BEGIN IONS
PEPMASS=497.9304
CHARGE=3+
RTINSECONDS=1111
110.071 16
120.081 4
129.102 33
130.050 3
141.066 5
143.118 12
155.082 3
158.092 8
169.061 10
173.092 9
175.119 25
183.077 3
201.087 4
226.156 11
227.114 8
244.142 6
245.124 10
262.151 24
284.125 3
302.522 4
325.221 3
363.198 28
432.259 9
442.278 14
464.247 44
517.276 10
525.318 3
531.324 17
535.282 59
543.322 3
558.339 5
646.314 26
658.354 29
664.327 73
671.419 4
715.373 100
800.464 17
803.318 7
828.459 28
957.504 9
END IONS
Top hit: SRVVTDGIEATTSR (confidence 0.99)
Theoretical neutral mass: 1490.7689 Da
Precursor error: +0.3 ppm
Matched intensity: 79%
Bond coverage: 11 of 13
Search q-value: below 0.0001
Stretches of unproven order: S1-R2
Ion assignments:
y1: 175.119
y2: 262.151
y3: 363.198
y4: 464.247
y5: 535.282
y6: 664.327
b2: 244.142
b4: 442.278
b5: 543.322
b6: 658.354
b7: 715.373
b8: 828.459
b9: 957.504
y1-17: 158.092
y2-17: 245.124
y5-18: 517.276
y6-18: 646.314
b2-17: 227.114
b5-18: 525.318
a8: 800.464
int. AT-18: 155.082
int. AT: 173.092
int. EA-18: 183.077
int. EA: 201.087

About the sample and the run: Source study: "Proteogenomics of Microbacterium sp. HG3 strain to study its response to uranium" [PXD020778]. The analysed material came from Microbacterium sp. Recorded for this sample: strain: HG3. Digestion was done with trypsin. Instrument used: Q Exactive HF.